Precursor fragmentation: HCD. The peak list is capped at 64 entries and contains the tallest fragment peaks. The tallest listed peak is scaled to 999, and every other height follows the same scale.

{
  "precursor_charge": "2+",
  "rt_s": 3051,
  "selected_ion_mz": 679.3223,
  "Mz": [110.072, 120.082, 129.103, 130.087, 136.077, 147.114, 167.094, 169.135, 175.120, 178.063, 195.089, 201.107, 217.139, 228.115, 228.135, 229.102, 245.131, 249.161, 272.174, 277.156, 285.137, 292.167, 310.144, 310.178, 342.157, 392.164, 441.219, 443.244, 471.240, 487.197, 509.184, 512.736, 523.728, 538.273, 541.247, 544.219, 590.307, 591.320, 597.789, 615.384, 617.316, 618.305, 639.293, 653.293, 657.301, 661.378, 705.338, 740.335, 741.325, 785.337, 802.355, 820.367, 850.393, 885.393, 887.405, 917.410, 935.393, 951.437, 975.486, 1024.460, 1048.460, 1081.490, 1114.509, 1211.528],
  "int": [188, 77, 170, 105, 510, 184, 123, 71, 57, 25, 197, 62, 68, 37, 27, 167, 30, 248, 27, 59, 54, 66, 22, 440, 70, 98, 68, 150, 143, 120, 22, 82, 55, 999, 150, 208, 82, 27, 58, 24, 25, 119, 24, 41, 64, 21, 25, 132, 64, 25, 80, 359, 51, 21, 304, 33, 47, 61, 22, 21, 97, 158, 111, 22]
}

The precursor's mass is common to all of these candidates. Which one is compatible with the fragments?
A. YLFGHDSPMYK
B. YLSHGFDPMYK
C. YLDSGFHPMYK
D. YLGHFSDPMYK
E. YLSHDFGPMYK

D = YLGHFSDPMYK.

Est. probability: 99%
Interpreted peaks: 538.273 y4+ | 136.077 Imm-Y | 310.178 y2+ | 820.367 b7+ | 887.405 y7+ | 249.161 a2+ | 195.089 int(GH) | 110.072 Imm-H | 147.114 y1+ | 129.103 y1-H2O+ | 229.102 int(PM) | 1081.490 y9+ | 541.247 y9++ | 443.244 a4+ | 471.240 b4+ | 740.335 y6+ | 167.094 int(GH-CO) | 487.197 int(HFSD) | 618.305 b5+ | 130.087 y1-NH3+ | 392.164 int(PMY) | 1048.460 b9+ | 512.736 y8++ | 802.355 b7-H2O+ | 120.082 Imm-F | 342.157 int(GHF) | 441.219 y3+ | 292.167 y2-H2O+ | 201.107 int(PM-CO) | 277.156 b2+ | 597.789 y10++ | 285.137 int(HF) | 653.293 y5+ | 917.410 b8+ | 705.338 b6+ | 1211.528 b10+ | 1024.460 y8+